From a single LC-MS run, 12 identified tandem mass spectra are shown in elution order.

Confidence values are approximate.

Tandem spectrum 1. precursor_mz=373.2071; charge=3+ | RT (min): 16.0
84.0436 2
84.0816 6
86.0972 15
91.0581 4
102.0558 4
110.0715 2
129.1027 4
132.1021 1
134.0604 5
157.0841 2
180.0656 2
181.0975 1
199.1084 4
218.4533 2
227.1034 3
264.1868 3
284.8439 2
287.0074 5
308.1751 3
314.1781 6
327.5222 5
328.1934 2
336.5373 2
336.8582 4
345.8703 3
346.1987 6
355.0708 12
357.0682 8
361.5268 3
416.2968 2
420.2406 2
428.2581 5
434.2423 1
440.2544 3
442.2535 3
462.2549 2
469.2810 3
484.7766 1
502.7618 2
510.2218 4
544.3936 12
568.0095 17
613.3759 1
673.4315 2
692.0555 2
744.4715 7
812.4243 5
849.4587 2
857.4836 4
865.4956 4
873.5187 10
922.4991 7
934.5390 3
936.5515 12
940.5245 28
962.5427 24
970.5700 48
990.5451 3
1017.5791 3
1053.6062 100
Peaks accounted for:
y1 +L 132.1021
y3 +RK 416.2968
y4 +K 544.3936
y5 +E 673.4315
y6 +A 744.4715
y7 +E 873.5187
y8 +P 970.5700
y4-NH3^2 264.1868
y7-H2O^2 428.2581
b2-CH4SO 181.0975
b5-CH4SO 510.2218
imm. E-H2O 84.0436
imm. K-NH3 84.0816
imm. L/I 86.0972
imm. E 102.0558
Plausible peptides:
#1 M[+15.9949]PEAEKRKL - very strong
Neutral mass: 1116.599 Da
Residues whose order the peaks leave open: R7-K8

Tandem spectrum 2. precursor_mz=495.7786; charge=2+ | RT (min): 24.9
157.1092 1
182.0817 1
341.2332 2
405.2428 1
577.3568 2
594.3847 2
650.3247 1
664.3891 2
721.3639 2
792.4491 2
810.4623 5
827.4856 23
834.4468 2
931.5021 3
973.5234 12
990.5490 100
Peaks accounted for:
y1 +Y 182.0817
y5 650.3247
y6 +A 721.3639
y7 +L 834.4468
b3 +RLA 341.2332
b5 +PR 594.3847
b7^2 +SQ 405.2428
b5-NH3 577.3568
b6-NH3 664.3891
b7-NH3 792.4491
prec 990.5490
Plausible peptides:
#1 RLAPRSQY - strong
Neutral mass: 989.543 Da
Residues whose order the peaks leave open: P4-R5, S6-Q7

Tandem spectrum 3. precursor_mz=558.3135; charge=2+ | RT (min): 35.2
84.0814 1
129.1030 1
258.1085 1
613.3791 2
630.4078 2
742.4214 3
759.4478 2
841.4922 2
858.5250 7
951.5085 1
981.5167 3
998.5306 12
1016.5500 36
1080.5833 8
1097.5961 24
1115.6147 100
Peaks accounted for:
y5 630.4078
y6 +E 759.4478
y7 +V 858.5250
b2 +QE 258.1085
b8 998.5306
y5-NH3 613.3791
y6-NH3 742.4214
y7-NH3 841.4922
b8-NH3 981.5167
prec 1115.6147
Plausible peptides:
#1 QEVEISRRV - very strong
Neutral mass: 1114.612 Da
Residues whose order the peaks leave open: Q1-E2, I5-R8

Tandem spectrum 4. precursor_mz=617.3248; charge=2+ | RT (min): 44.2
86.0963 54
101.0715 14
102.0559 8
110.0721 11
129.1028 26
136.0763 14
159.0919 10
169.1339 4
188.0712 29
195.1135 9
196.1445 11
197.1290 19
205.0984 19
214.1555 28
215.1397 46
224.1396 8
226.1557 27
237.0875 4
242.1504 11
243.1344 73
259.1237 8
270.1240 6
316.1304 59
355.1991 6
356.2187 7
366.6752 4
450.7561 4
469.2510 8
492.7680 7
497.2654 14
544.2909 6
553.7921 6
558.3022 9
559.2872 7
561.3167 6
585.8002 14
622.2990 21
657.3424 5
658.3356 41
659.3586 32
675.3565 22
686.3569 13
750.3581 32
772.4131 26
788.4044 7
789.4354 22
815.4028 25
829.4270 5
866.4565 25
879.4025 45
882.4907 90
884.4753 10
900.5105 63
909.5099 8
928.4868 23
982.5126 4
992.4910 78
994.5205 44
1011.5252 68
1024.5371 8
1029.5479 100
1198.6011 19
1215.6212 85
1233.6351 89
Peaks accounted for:
y1 +W 205.0984
y4 +PKE 559.2872
y6 +RN 829.4270
y7 +Y 992.4910
b2 +QL 242.1504
b4 +YR 561.3167
b5 +N 675.3565
b6 +P 772.4131
b7 +K 900.5105
b7^2 450.7561
b8 +E 1029.5479
y2-H2O 316.1304
b2-H2O 224.1396
b4-NH3 544.2909
b5-H2O 657.3424
b5-NH3 658.3356
b7-H2O 882.4907
b8-H2O 1011.5252
a1 101.0715
a2 214.1555
prec 1233.6351
int(PK) 226.1557
int(PKE) 355.1991
imm. L/I 86.0963
imm. E 102.0559
imm. Y 136.0763
imm. W 159.0919
Plausible peptides:
#1 QLYRNPKEW - very strong
Neutral mass: 1232.635 Da
Residues whose order the peaks leave open: Q1-L2
Probably co-isolated: LEIEQSM[+15.9949]NRV (2+), giving b2 243.1344, b3 356.2187, y5 622.2990, y6 750.3581, y7 879.4025

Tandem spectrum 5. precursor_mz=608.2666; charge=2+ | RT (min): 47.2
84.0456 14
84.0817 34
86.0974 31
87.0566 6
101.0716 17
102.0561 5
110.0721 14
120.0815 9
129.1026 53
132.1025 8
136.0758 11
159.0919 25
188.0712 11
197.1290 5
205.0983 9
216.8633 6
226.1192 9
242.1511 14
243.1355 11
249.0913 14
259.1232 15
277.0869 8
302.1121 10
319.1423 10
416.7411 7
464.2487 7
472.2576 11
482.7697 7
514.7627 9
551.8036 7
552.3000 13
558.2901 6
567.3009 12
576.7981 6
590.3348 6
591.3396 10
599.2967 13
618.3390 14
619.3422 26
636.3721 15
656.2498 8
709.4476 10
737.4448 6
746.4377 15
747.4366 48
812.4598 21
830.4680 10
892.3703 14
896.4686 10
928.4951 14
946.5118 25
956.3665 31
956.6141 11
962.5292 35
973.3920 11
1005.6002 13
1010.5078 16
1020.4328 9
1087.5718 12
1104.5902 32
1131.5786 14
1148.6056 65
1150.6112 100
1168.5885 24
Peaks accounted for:
y1 +L 132.1025
b2 +M[+15.9949]E 277.0869
b5 +NQH 656.2498
b7 +WN 956.3665
y2-H2O 242.1511
y2-NH3 243.1355
b7-CH4SO 892.3703
b8-CH4SO 1020.4328
a2 249.0913
imm. E-H2O 84.0456
imm. L/I 86.0974
imm. N 87.0566
imm. Q 101.0716
imm. E 102.0561
imm. H 110.0721
imm. W 159.0919
Plausible peptides:
#1 M[+15.9949]ENQHWNQL - strong
Neutral mass: 1214.519 Da
Residues whose order the peaks leave open: M1-E2, N3-H5, W6-N7

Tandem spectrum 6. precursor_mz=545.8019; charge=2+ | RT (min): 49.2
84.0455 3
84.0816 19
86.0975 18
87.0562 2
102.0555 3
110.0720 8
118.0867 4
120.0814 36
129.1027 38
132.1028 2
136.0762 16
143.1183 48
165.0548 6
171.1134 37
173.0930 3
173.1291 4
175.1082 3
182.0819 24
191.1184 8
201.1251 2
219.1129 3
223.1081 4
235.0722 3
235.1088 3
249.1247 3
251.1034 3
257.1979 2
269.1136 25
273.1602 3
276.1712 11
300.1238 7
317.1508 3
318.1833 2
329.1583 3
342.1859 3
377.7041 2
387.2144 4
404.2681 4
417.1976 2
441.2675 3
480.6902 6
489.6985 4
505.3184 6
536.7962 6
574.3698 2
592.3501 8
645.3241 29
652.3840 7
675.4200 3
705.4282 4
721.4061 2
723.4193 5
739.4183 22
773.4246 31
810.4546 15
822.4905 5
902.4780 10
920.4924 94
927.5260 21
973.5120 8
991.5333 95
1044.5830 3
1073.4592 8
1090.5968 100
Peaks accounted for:
y1 +Y 182.0819
y2 +S 269.1136
y5 +KTF 645.3241
y6 +K 773.4246
y6^2 387.2144
y7 +F 920.4924
y8 +A 991.5333
b2 +VA 171.1134
b3 +F 318.1833
b5 +KK 574.3698
b6 +T 675.4200
b7 +F 822.4905
y2-H2O 251.1034
y7-H2O 902.4780
y8-H2O 973.5120
a2 143.1183
prec-H2O^2 536.7962
prec 1090.5968
int(AF-CO) 191.1184
int(AF) 219.1129
int(FS) 235.1088
int(TF) 249.1247
int(KK) 257.1979
int(FK) 276.1712
int(FKK) 404.2681
int(FKKT) 505.3184
imm. K-NH3 84.0816
imm. F 120.0814
imm. Y 136.0762
Plausible peptides:
#1 VAFKKTFSY - very strong
Neutral mass: 1089.589 Da
Residues whose order the peaks leave open: none

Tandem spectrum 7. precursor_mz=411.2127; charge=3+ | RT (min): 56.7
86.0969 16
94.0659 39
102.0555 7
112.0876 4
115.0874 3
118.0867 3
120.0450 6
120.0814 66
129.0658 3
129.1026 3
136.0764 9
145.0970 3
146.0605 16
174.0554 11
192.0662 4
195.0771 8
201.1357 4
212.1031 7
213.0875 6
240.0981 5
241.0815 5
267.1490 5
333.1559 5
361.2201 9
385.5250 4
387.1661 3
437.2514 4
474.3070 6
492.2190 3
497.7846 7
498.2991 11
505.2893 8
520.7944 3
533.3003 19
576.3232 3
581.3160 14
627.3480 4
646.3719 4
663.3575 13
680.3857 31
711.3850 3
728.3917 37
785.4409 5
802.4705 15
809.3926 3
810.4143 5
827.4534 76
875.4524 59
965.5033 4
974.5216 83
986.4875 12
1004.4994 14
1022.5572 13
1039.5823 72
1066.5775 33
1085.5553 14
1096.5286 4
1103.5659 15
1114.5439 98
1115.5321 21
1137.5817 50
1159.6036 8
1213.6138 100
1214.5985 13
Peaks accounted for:
y1 +V 118.0867
y3 +YR 437.2514
y5 +SR 680.3857
y6 +F 827.4534
y7 +F 974.5216
y8 +E 1103.5659
b8 1114.5439
y4-NH3 576.3232
y5-NH3 663.3575
y8-H2O 1085.5553
b2-H2O 240.0981
b2-NH3 241.0815
b3-H2O 387.1661
b8-H2O 1096.5286
imm. E 102.0555
imm. R-NH3 112.0876
imm. F 120.0814
imm. Y 136.0764
Plausible peptides:
#1 QEFFSRYRV - very strong
Neutral mass: 1230.616 Da
Residues whose order the peaks leave open: S5-R6, Y7-R8

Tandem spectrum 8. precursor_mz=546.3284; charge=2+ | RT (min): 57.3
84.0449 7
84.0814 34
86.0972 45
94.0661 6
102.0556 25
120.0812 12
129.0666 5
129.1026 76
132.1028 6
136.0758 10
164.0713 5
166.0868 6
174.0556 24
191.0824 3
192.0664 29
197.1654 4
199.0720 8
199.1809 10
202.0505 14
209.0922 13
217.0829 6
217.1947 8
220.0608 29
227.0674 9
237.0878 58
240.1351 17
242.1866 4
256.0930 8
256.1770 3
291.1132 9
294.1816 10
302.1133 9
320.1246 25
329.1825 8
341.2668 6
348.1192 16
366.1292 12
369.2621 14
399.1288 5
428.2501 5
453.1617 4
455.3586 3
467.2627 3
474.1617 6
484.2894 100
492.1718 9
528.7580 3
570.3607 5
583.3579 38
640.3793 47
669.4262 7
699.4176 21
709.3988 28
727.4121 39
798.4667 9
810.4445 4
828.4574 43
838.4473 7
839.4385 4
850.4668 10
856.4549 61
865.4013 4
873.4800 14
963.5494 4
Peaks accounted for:
y1 +F 166.0868
y2 +K 294.1816
y7 850.4668
y8 +L 963.5494
b2 +KL 242.1866
b5 +TNI 570.3607
b6 +V 669.4262
b7 +E 798.4667
imm. E-H2O 84.0449
imm. K-NH3 84.0814
imm. L/I 86.0972
imm. E 102.0556
imm. F 120.0812
Plausible peptides:
#1 KLTNIVEKF - strong
Neutral mass: 1090.642 Da
Residues whose order the peaks leave open: T3-I5

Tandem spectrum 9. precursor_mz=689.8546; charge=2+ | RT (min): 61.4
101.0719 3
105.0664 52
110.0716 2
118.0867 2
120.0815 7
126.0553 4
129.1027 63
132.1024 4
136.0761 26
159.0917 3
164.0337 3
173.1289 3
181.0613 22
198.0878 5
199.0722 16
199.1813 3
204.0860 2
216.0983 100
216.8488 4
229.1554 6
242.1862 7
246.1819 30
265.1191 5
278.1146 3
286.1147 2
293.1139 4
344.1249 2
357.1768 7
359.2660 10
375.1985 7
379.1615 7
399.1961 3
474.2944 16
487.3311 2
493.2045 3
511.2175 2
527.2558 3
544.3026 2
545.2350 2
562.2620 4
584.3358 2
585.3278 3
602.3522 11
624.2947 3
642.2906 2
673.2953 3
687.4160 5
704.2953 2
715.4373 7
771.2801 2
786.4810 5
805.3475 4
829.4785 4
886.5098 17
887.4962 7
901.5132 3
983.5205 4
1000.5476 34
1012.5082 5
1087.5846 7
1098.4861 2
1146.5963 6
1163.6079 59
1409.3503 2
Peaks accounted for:
y1 +V 118.0867
y2 +K 246.1819
y3 +L 359.2660
y4 +D 474.2944
y5 +Q 602.3522
y6 +L 715.4373
y7 +N 829.4785
y8 +G 886.5098
y9 +N 1000.5476
y10 +Y 1163.6079
b2 +SQ 216.0983
b3 +Y 379.1615
b4 +N 493.2045
y2-NH3 229.1554
y5-H2O 584.3358
y5-NH3 585.3278
y9-NH3 983.5205
b2-H2O 198.0878
b2-NH3 199.0722
int(LK) 242.1862
int(YN) 278.1146
int(NGN) 286.1147
int(LQD) 357.1768
imm. Q 101.0719
imm. Y 136.0761
Plausible peptides:
#1 SQYNGNLQDLKV - very strong
Neutral mass: 1377.695 Da
Residues whose order the peaks leave open: S1-Q2

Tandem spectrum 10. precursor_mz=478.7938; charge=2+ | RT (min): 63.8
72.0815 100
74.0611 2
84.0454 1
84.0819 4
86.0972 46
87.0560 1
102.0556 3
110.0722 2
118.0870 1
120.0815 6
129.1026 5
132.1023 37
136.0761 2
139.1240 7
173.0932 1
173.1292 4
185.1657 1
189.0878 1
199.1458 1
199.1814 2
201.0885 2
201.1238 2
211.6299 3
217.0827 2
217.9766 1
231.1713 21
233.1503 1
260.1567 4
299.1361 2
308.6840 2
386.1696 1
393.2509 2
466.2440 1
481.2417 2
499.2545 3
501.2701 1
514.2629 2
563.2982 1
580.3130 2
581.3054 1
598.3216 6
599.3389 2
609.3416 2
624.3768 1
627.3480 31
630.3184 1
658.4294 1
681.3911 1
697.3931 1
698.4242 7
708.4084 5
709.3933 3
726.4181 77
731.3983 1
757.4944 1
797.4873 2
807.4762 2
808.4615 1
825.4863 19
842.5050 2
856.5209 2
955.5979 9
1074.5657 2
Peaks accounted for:
y1 +L 132.1023
y2 +V 231.1713
b5 514.2629
b6 +L 627.3480
b7 +V 726.4181
b8 +V 825.4863
b6-H2O 609.3416
b7-H2O 708.4084
b7-NH3 709.3933
b8-H2O 807.4762
b8-NH3 808.4615
a7 698.4242
a8 797.4873
int(SL-CO) 173.1292
int(VV) 199.1458
int(SL) 201.1238
int(PNS) 299.1361
int(PNSS) 386.1696
int(PNSSL) 499.2545
int(PNSSLV) 598.3216
imm. V 72.0815
imm. K-NH3 84.0819
imm. L/I 86.0972
imm. N 87.0560
Plausible peptides:
#1 KPNSSLVVL - very strong
Neutral mass: 955.573 Da
Residues whose order the peaks leave open: K1-S5

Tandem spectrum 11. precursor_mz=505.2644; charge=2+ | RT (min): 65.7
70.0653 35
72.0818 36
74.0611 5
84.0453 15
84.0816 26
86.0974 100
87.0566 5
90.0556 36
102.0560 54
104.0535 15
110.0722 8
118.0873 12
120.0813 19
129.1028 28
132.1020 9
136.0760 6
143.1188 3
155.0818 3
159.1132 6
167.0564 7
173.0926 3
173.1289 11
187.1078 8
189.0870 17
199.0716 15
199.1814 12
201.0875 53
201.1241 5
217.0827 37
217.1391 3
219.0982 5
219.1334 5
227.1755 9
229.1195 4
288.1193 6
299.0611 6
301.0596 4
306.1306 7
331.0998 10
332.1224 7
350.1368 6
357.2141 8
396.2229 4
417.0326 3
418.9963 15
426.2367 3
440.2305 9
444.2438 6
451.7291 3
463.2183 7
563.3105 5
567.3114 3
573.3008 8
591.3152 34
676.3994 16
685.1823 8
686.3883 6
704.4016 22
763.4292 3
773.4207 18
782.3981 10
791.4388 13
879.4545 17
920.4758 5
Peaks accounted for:
y1 +A 90.0556
y2 +E 219.0982
y3 +S 306.1306
b3 +KLD 357.2141
b4 +S 444.2438
b5 +F 591.3152
b6 +L 704.4016
b7 +S 791.4388
b7^2 396.2229
b8 +E 920.4758
y2-H2O 201.0875
y3-H2O 288.1193
b4-H2O 426.2367
b5-H2O 573.3008
b6-H2O 686.3883
b7-H2O 773.4207
int(DSF-H2O) 332.1224
int(DSF) 350.1368
int(LDSF) 463.2183
imm. E-H2O 84.0453
imm. K-NH3 84.0816
imm. L/I 86.0974
imm. E 102.0560
imm. F 120.0813
Plausible peptides:
#1 KLDSFLSEA - very strong
Neutral mass: 1008.514 Da
Residues whose order the peaks leave open: K1-D3

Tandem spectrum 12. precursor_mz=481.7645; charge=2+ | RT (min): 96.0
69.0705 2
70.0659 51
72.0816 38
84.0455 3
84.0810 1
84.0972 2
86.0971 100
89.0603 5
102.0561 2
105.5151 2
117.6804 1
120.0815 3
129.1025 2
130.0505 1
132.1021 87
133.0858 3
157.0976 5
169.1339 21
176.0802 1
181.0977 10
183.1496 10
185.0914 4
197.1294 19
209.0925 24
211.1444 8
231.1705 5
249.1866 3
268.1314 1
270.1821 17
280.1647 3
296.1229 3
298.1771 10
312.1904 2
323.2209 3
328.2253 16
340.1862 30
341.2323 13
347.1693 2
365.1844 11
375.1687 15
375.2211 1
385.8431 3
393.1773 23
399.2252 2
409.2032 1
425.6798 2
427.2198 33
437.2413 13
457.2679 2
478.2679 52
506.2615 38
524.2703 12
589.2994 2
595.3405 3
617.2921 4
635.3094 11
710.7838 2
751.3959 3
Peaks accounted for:
y1 +I 132.1021
y2 +V 231.1705
y3 +P 328.2253
y4 +E 457.2679
b2 +[-17.0265]-QP 209.0925
b3 +S 296.1229
b4 +P 393.1773
b5 +L 506.2615
b6 +E 635.3094
b4-H2O 375.1687
b6-H2O 617.2921
a1 84.0455
a2 181.0977
a3 268.1314
a4 365.1844
a5 478.2679
int(PS-CO) 157.0976
int(PV-CO) 169.1339
int(PL-CO) 183.1496
int(PS) 185.0914
int(PV) 197.1294
int(PL) 211.1444
int(SPL-H2O) 280.1647
int(SPL) 298.1771
int(PLE) 340.1862
int(SPLE) 427.2198
int(PLEP) 437.2413
int(PSPLE) 524.2703
imm. P 70.0659
imm. V 72.0816
imm. L/I 86.0971
imm. E 102.0561
Plausible peptides:
#1 [-17.0265]-QPSPLEPVI - very strong
Neutral mass: 961.514 Da
Residues whose order the peaks leave open: Q1-P2

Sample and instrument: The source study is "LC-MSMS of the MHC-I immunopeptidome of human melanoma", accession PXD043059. organism=Homo sapiens. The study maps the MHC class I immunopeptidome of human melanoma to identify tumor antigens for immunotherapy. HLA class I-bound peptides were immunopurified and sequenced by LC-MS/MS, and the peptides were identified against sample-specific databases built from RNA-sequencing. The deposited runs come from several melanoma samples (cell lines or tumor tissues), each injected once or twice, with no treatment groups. Conditions of this sample: extract: MHC class I immunoprecipitated peptides. The workflow contained no protease digestion step. The instrument was orbitrap.